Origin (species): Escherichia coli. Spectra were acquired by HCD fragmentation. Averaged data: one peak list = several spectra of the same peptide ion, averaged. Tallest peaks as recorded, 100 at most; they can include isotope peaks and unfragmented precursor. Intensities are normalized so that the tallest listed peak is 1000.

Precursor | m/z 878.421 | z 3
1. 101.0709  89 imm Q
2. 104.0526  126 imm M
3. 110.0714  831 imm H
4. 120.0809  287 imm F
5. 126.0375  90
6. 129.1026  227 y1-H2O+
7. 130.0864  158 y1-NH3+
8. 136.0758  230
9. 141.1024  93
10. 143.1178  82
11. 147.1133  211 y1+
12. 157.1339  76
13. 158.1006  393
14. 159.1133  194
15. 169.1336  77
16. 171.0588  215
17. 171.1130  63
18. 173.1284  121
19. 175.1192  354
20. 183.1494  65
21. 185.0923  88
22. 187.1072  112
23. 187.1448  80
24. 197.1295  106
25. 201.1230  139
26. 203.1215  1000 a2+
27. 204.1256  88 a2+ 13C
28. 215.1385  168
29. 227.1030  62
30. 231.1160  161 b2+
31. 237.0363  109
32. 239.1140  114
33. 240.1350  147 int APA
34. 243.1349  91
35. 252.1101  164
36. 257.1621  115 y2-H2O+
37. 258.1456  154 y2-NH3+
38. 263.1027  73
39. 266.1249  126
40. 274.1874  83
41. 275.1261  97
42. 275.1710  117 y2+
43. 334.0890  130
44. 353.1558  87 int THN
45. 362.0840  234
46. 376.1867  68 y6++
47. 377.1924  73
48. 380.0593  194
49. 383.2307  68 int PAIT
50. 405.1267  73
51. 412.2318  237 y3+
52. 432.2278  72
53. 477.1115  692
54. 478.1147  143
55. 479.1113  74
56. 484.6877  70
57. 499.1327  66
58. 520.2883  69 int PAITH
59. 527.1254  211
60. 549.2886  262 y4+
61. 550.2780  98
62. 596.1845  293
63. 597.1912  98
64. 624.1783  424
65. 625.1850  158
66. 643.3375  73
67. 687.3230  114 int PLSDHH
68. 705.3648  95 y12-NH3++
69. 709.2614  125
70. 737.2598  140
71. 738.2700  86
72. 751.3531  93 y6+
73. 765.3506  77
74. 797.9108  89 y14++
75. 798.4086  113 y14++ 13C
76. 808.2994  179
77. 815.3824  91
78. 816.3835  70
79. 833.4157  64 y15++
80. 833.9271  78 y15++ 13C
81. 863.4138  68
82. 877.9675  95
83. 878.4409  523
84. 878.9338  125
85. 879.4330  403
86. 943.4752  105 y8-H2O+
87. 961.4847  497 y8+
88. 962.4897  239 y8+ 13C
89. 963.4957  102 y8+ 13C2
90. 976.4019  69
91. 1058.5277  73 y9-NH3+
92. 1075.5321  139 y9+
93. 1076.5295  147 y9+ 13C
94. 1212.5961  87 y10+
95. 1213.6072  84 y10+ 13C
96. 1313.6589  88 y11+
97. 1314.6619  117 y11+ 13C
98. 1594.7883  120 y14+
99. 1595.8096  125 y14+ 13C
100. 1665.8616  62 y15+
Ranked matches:
- MVPC[Hex]DFIAPAITHNPLSDHHQK	confident
Mods: a hexose on C4; Protein match: Glucose-6-phosphate isomerase (pgi, P0A6T1); Location: 398-419; Organism: Escherichia coli